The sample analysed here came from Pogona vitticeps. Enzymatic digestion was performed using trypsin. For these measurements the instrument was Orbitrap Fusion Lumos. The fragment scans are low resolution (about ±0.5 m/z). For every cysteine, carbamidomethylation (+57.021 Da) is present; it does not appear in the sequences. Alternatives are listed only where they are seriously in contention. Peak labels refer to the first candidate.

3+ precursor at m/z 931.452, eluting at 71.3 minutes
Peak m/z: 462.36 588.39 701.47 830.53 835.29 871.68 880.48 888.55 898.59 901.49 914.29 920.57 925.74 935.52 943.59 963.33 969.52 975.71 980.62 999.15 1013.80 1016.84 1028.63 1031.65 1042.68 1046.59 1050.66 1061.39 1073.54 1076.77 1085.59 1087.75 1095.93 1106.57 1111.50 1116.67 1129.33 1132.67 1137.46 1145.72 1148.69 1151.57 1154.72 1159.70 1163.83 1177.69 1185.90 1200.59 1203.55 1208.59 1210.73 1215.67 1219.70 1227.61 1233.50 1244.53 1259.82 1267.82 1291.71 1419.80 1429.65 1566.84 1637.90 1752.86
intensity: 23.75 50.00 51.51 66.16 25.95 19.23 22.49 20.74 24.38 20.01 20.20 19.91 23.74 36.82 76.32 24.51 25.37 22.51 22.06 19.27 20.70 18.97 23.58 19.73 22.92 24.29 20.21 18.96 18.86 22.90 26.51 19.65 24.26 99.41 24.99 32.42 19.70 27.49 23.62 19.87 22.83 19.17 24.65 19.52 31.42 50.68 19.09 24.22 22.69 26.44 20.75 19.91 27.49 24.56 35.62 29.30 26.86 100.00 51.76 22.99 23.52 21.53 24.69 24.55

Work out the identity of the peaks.
588.39	y6
701.47	y7 +L
830.53	y8 +E
943.59	y9 +L
1106.57	y10 +Y
1177.69	y11 +A
1291.71	y12 +N
1419.80	y13 +Q
1566.84	y14 +F
1637.90	y15 +A
1752.86	y16 +D
1219.70	y22++
888.55	y24+++ +QP
1046.59	b18++
1159.70	y11-H2O
1210.73	y22-H2O++
1208.59	b11-H2O

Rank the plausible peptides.
EQPLDEEAKDAFQNAYLELGGLGER 0.99